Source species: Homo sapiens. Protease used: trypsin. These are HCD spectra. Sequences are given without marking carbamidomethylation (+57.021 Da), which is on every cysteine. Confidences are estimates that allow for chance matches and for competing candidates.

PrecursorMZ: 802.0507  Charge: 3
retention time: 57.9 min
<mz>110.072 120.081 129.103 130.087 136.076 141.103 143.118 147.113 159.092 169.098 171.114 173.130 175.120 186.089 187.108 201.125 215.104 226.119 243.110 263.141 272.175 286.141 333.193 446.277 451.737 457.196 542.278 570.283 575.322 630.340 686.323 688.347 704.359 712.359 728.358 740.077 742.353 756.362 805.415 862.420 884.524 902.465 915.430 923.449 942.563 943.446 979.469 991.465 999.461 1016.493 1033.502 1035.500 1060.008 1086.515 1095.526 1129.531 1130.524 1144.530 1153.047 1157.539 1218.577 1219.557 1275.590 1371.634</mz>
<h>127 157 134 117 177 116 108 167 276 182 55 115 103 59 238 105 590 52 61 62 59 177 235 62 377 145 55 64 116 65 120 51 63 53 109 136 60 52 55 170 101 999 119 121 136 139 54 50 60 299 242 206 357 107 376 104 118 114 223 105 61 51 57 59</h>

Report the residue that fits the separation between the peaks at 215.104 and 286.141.
For a gap of 71.037, the match is alanine (A), with residue mass 71.037.

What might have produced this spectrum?
VDASGEDRLWGGQMPTEELWK
How sure: 99%

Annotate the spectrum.
129.103 (y1-H2O), 130.087 (y1-NH3), 147.113 (y1), 159.092 (imm. W), 186.089 (internal-GQ), 187.108 (a2), 215.104 (b2), 243.110 (internal-GGQ), 286.141 (b3), 333.193 (y2), 446.277 (y3), 451.737 (y7++), 457.196 (internal-PTEE), 570.283 (internal-PTEEL), 575.322 (y4), 686.323 (b13++), 704.359 (y5), 756.362 (internal-PTEELW), 805.415 (y6), 902.465 (y7), 923.449 (y15++), 943.446 (b9), 979.469 (y16-NH3++), 1016.493 (y17++), 1033.502 (y8), 1060.008 (y18++), 1086.515 (y19-H2O++), 1095.526 (y19++), 1129.531 (b10), 1130.524 (b10 isotope), 1144.530 (y9-NH3), 1153.047 (y20++), 1218.577 (y10), 1275.590 (y11), 1371.634 (b13)

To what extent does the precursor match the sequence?
The m/z should be 802.0461 in theory, so the error is +5.7 ppm.